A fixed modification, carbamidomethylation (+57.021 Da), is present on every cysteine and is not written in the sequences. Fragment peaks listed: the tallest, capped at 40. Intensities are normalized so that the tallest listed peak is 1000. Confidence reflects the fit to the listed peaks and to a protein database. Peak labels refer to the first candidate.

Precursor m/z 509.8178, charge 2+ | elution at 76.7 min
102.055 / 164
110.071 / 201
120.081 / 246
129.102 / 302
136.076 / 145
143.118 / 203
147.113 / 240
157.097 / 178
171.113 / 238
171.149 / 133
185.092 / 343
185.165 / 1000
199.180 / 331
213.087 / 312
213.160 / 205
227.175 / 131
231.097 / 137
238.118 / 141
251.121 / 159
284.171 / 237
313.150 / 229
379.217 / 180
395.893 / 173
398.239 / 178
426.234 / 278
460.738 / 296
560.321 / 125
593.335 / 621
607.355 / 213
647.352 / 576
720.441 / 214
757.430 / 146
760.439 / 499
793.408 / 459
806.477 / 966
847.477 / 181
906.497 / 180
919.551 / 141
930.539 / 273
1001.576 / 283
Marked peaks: 147.11 = y1, 806.48 = y7, 919.55 = y8, 213.16 = b2, 129.10 = y1-H2O, 185.17 = a2, 120.08 = imm. F
Suggested sequence: VIGTFQLLK, probable, 90%
Molecular formula: C49H83N11O12; Explained intensity: 28%; Cleavages seen: 3 of 8; Measured neutral mass: 1017.621 Da; Stretches of unproven order: G3-L8
Probable co-eluting peptide: ETLPSAGIISYLHK, 3+, precursor 510.28. Ions: 231.10 = b2, 284.17 = y2, 560.32 = y4, 647.35 = y5, 760.44 = y6, 930.54 = y8, 1001.58 = y9

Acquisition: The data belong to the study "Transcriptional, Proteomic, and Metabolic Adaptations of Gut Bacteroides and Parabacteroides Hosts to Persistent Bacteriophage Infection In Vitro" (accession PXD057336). The protein sample was treated with trypsin for digestion. Acquisition: HCD on Orbitrap Exploris 480.